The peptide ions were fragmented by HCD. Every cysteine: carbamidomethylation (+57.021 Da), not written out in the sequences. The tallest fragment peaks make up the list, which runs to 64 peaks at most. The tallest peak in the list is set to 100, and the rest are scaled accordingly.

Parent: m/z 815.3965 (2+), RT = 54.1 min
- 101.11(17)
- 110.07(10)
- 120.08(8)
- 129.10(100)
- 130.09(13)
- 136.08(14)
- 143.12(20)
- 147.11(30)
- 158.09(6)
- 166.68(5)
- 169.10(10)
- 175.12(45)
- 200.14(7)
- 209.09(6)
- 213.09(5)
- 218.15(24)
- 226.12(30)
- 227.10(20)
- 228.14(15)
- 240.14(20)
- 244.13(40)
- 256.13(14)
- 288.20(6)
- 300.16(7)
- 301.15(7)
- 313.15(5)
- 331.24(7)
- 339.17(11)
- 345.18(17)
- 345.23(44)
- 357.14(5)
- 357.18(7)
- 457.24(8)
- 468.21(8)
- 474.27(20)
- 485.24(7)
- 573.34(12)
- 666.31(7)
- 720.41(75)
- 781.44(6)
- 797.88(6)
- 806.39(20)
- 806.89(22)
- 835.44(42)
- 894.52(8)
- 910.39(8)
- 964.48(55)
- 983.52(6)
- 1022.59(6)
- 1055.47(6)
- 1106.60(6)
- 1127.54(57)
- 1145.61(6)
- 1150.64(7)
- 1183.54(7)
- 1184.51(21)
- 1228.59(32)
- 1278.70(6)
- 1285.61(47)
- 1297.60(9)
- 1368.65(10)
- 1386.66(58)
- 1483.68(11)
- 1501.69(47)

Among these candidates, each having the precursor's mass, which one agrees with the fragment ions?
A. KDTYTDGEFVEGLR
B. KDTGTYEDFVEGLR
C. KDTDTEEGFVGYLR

Answer: B (KDTGTYEDFVEGLR). Matches (b and y ions) = 12 for A, 17 for B and 7 for C.

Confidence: secure
Interpreted peaks: 175.12 (y1 +R), 288.20 (y2 +L), 345.23 (y3 +G), 474.27 (y4 +E), 573.34 (y5 +V), 720.41 (y6 +F), 835.44 (y7 +D), 964.48 (y8 +E), 1127.54 (y9 +Y), 1228.59 (y10 +T), 1285.61 (y11 +G), 1386.66 (y12 +T), 1501.69 (y13 +D), 244.13 (b2 +KD), 345.18 (b3 +T), 666.31 (b6 +GTY), 910.39 (b8 +ED), 158.09 (y1-NH3), 457.24 (y4-NH3), 1368.65 (y12-H2O), 1483.68 (y13-H2O), 226.12 (b2-H2O), 227.10 (b2-NH3), 485.24 (b5-H2O), 101.11 (a1), 806.39 (p-H2O^2+), 300.16 (internal EGL), 120.08 (imm. F), 136.08 (imm. Y), 806.89 (p-H2O^2+ isotope)